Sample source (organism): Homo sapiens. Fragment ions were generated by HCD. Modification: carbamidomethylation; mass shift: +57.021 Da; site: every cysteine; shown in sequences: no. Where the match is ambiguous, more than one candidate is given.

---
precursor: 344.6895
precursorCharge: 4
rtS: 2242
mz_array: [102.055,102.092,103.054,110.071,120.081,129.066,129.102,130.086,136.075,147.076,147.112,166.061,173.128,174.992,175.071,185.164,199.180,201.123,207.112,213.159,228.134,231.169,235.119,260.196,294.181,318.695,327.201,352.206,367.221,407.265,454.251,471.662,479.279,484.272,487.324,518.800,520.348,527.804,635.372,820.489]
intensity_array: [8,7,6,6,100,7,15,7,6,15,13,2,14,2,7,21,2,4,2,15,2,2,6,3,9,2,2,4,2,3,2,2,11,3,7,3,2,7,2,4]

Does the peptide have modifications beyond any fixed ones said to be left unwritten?
Modifications to report: none.

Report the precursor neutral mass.
The expression (m/z − 1.00728) × 4 evaluates to 1374.729 Da.

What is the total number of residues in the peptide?
Length: 12 residues.

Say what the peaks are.
120.081 immonium F; 129.102 y1-H2O; 147.076 internal SS-CO; 147.112 y1; 479.279 y8^2; 294.181 y2; 175.071 internal SS; 130.086 y1-NH3; 527.804 y9^2; 235.119 internal PH; 110.071 immonium H; 820.489 y7; 352.206 y9^3; 518.800 y9-H2O^2; 407.265 y3; 207.112 a2; 520.348 y4; 635.372 y5

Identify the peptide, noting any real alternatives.
#1 FSSPHGKDLLFK (0.99)

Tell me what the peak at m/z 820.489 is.
At m/z 820.489: y7, corresponding to the last 7 residues (GKDLLFK), charge 1+.

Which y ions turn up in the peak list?
y1, y2, y3, y4, y5, y7, y8 and y9.

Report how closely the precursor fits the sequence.
Referenced to the computed m/z of 344.6897, the error is -0.5 ppm.